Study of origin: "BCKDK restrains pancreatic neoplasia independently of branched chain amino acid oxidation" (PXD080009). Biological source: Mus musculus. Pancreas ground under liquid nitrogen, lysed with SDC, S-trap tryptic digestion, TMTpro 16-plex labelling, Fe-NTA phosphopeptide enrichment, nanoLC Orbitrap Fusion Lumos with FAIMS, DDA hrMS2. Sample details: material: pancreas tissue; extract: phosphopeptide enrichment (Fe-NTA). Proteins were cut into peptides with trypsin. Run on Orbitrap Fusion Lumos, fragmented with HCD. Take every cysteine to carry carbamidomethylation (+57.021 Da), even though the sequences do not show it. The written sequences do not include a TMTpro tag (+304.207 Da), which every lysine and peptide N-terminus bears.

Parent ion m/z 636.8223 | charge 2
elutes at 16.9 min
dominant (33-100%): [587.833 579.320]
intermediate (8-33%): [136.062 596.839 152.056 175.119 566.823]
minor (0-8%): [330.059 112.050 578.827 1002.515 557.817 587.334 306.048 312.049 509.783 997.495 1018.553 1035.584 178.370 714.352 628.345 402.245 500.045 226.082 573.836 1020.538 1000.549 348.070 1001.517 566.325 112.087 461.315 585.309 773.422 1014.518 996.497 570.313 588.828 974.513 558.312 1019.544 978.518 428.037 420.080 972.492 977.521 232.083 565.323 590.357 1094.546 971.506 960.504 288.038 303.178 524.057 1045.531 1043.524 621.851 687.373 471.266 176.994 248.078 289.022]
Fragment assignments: 175.12 y(1) | 303.18 y(2) | 402.25 y(3) | 461.32 b(1) | 590.36 b(2) | 471.27 y(4)-H3PO4 | 585.31 y(5)-H3PO4 | 714.35 y(6)-H3PO4 | 687.37 b(3)-NH3 | 773.42 b(4)-H3PO4 | 1000.55 b(6)-H3PO4 | 587.83 prec-H3PO4^2+ | 112.09 immonium R-NH3
Best match: RENS[Phospho]VQR, 99%
Chemical formula: C42[13C]7H87N16[15N]2O19P
Error: -0.6 ppm
Explained intensity: 36%
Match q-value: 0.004
Measured neutral mass: 1271.630 Da